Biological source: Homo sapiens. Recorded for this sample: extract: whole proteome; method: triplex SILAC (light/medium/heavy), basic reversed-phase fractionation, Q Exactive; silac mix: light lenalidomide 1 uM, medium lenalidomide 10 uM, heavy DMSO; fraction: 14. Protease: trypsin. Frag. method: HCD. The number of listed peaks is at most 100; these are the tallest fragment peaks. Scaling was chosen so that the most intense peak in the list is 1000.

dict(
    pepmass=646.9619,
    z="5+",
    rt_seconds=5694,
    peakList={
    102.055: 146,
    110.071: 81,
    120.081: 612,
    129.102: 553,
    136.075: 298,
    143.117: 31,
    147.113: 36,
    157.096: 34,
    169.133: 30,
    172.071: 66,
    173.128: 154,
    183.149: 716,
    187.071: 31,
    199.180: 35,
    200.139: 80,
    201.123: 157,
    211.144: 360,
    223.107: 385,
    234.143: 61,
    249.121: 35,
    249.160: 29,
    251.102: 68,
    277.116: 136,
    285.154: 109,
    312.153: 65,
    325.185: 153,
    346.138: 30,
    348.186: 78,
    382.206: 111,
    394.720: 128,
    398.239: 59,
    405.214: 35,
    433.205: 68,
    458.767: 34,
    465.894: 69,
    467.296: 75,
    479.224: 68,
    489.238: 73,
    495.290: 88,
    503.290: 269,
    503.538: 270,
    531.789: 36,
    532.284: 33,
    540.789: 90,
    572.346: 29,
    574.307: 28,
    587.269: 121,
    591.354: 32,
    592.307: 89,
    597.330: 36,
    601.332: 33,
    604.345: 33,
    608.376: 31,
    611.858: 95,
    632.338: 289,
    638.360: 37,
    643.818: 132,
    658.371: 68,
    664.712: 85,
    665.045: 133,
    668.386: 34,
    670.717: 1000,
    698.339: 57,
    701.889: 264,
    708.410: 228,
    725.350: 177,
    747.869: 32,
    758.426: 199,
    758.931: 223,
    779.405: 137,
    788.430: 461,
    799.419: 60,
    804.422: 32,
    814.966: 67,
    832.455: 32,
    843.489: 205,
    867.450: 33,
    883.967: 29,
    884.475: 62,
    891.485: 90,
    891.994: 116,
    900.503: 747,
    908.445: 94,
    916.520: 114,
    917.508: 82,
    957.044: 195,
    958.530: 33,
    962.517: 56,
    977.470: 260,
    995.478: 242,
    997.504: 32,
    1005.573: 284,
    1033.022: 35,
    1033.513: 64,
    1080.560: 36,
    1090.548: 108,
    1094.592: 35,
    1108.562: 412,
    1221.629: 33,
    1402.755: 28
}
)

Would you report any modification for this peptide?
Negative.

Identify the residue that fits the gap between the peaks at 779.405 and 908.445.
Gap: 129.040 | Match: glutamate (E) | Residue mass: 129.043

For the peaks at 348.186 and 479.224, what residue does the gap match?
Gap of 131.038 observed, consistent with residue mass 131.040 for methionine (M).

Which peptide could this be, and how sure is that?
  AKFDGIFESLLPINGLLSGDKVKPVLMNSK (firm)

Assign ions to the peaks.
102.055 is imm(E) | 120.081 is imm(F) | 129.102 is y1-18 | 147.113 is y1 | 172.071 is int NG | 173.128 is int SL-28 | 183.149 is int LP-28 | 200.139 is b2 | 201.123 is int SL | 211.144 is int LP | 223.107 is b4-17^2 | 234.143 is y2 | 249.121 is int FE-28 | 277.116 is int FE | 285.154 is int ING | 325.185 is int PIN | 348.186 is y3 | 382.206 is int PING | 394.720 is y7^2 | 398.239 is int INGL | 433.205 is int FDGI | 458.767 is y8^2 | 479.224 is y4 | 489.238 is b9-18^2 | 495.290 is int PINGL | 572.346 is y10^2 | 574.307 is y5-18 | 592.307 is y5 | 604.345 is a6 | 608.376 is int PINGLL | 632.338 is b6 | 638.360 is y18^3 | 658.371 is y12^2 | 670.717 is y19^3 | 701.889 is y13^2 | 708.410 is y20^3 | 758.426 is y14^2 | 758.931 is y14^2 isotope | 779.405 is b7 | 788.430 is y7 | 814.966 is y15^2 | 843.489 is y16^2 | 891.485 is y17-18^2 | 891.994 is y17-17^2 | 900.503 is y17^2 | 908.445 is b8 | 916.520 is y8 | 957.044 is y18^2 | 958.530 is b18^2 | 977.470 is b9-18 | 995.478 is b9 | 1005.573 is y19^2 | 1080.560 is a10 | 1090.548 is b10-18 | 1108.562 is b10 | 1221.629 is b11 | 1402.755 is y13